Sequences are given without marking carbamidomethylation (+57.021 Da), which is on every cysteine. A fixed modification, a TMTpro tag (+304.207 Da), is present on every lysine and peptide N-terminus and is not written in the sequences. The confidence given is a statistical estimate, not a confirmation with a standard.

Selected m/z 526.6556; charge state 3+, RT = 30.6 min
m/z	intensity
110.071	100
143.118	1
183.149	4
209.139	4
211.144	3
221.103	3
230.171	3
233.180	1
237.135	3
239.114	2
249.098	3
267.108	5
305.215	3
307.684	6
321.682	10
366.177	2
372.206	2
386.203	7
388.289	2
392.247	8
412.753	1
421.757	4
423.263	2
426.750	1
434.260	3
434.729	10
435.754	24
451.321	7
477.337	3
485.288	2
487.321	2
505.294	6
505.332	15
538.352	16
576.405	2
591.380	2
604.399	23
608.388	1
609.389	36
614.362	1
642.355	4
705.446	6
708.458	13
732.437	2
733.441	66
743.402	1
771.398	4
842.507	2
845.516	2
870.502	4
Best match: SIVEHVASK
Assignment confidence: firm
Modifications: only the fixed ones
Formula: C58[13C]14H122N14[15N]4O20
Error: +1.0 ppm
Share of listed intensity explained: 82%
Identified fragments:
| m/z | ion |
|---|---|
| 110.071 | H immonium |
| 209.139 | int. HV-CO |
| 237.135 | int. HV |
| 239.114 | int. EH-CO |
| 249.098 | int. EH-H2O |
| 267.108 | int. EH |
| 305.215 | cleaved tag |
| 366.177 | int. VEH |
| 392.247 | b1 |
| 423.263 | y5++ |
| 426.750 | b5-H2O++ |
| 435.754 | b5++ |
| 451.321 | y1 |
| 477.337 | a2 |
| 485.288 | b6++ |
| 487.321 | b2-H2O |
| 505.332 | b2 |
| 538.352 | y2 |
| 576.405 | a3 |
| 591.380 | y3-H2O |
| 604.399 | b3 |
| 609.389 | y3 |
| 705.446 | a4 |
| 708.458 | y4 |
| 733.441 | b4 |
| 842.507 | a5 |
| 845.516 | y5 |
| 870.502 | b5 |

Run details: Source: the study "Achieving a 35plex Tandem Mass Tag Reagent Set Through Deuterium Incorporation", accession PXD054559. The biological source of the sample is Homo sapiens. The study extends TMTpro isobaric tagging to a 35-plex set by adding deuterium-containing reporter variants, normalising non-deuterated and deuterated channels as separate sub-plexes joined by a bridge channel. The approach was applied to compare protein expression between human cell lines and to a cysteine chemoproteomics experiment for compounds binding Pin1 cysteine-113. Conditions of this sample: material: cells. Protease for the digest: trypsin. The data were collected using HCD fragmentation.